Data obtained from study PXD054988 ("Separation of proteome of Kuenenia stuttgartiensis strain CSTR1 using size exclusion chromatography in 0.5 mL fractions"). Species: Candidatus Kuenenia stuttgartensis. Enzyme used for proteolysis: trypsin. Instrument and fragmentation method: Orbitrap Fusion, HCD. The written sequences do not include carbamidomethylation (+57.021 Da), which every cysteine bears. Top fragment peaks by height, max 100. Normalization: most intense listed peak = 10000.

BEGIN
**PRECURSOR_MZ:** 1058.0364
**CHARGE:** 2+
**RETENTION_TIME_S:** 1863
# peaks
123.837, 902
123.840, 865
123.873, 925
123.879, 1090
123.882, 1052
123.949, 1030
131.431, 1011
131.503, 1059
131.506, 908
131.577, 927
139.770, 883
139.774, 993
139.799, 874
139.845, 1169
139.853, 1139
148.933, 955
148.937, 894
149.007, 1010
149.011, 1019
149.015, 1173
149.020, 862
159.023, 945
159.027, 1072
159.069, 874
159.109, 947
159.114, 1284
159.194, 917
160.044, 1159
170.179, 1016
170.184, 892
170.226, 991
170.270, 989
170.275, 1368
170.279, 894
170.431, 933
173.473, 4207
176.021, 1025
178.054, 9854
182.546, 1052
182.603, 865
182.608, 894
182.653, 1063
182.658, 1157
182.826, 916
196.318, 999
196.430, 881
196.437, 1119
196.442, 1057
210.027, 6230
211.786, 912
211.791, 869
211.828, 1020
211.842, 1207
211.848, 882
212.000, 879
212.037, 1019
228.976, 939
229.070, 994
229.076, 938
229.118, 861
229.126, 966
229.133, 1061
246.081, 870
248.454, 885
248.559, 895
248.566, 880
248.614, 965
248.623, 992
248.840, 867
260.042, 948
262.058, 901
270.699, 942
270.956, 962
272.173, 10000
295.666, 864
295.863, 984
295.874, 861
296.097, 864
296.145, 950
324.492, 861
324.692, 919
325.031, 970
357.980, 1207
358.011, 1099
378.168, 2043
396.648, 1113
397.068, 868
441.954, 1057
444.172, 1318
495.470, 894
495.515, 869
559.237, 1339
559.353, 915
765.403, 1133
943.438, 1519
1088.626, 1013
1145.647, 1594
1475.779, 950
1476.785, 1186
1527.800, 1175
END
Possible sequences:
1. YVDYVGSWGPLILGHADPR	0.90
Molecular formula: C99H143N25O27
Monoisotopic mass: 2114.0585 Da
Precursor error: -0.1 ppm
Backbone bonds with an ion: 6 of 18
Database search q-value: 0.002
From protein: Glutamate-1-semialdehyde 2,1-aminomutase (hemL, Q1Q3G1)
Protein positions: 81-99
Measured neutral mass: 2114.058 Da
Order taken from the database: Y1-D3, Y4-V5, G6-W8, P10-I12, L13-D17, P18-R19
What each peak is:
ion	m/z
y2	272.17
b3	378.17
y7	765.40
y10	1088.63
y11	1145.65
y14	1475.78
y14 isotope	1476.79